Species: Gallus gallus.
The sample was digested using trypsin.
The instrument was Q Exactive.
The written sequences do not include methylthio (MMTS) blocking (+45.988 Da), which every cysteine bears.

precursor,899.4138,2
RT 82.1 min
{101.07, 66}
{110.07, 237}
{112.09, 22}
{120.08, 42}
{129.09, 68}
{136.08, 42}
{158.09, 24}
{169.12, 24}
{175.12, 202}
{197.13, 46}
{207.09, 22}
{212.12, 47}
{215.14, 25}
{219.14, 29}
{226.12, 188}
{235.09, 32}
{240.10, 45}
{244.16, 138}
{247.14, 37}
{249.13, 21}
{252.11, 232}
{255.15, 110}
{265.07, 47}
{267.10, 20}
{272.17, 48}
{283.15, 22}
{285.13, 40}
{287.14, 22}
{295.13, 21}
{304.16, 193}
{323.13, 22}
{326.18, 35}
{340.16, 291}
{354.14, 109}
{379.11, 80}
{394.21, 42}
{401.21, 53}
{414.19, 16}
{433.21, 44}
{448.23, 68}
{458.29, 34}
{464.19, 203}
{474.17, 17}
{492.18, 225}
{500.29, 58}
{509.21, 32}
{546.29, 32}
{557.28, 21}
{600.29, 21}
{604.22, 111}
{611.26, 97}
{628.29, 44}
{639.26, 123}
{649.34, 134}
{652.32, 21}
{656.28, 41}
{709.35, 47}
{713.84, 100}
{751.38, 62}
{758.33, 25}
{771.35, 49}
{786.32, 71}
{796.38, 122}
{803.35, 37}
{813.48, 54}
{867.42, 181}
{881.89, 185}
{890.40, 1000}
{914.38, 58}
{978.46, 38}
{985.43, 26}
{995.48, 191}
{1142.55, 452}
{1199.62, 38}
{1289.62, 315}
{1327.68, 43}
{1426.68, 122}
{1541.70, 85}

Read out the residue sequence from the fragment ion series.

Precursor (2+) at m/z 899.4138: neutral mass 1796.813 Da.

Series: y; read from: C-terminus; start: water plus a proton (19.018):
y1 175.12: +156.10 = R
y2 304.16: +129.04 = E
y3 433.21: +129.05 = E
y4 546.29: +113.08 = L/I
y5 709.35: +163.06 = Y
y6 796.38: +87.03 = S
y7 867.42: +71.04 = A
y8 995.48: +128.06 = Q
y9 1142.55: +147.07 = F
y10 1289.62: +147.07 = F
y11 1426.68: +137.06 = H
y12 1541.70: +115.02 = D
The gap from the last y ion to the whole peptide (MH+) is 256.12, which corresponds to tentatively Q + Q

b ladder (N-terminus first), start = proton (1.007):
b? 509.21: +508.20 = an unread stretch
b? 656.28: +147.07 = F
b? 803.35: +147.07 = F

Sequence with mass gaps: (256.12 Da)DHFFQASYLEER. Each L may be isoleucine.

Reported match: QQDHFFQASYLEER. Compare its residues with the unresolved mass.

QQ accounts for the 256.12 gap (calc. 256.117).
The peptide's calculated mass is 1796.812 Da.

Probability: 0.99
Fragment assignments: 101.07 -> a1 | 110.07 -> immonium H | 112.09 -> immonium R-NH3 | 120.08 -> immonium F | 136.08 -> immonium Y | 158.09 -> y1-NH3 | 175.12 -> y1 | 240.10 -> b2-NH3 | 285.13 -> internal-HF | 287.14 -> y2-NH3 | 304.16 -> y2 | 354.14 -> b3-H2O | 433.21 -> y3 | 492.18 -> b4-NH3 | 509.21 -> b4 | 546.29 -> y4 | 639.26 -> b5-NH3 | 656.28 -> b5 | 709.35 -> y5 | 713.84 -> y11(2+) | 771.35 -> y12(2+) | 786.32 -> b6-NH3 | 796.38 -> y6 | 803.35 -> b6 | 867.42 -> y7 | 890.40 -> precursor-H2O(2+) | 914.38 -> b7-NH3 | 978.46 -> y8-NH3 | 995.48 -> y8 | 1142.55 -> y9 | 1289.62 -> y10 | 1426.68 -> y11 | 1541.70 -> y12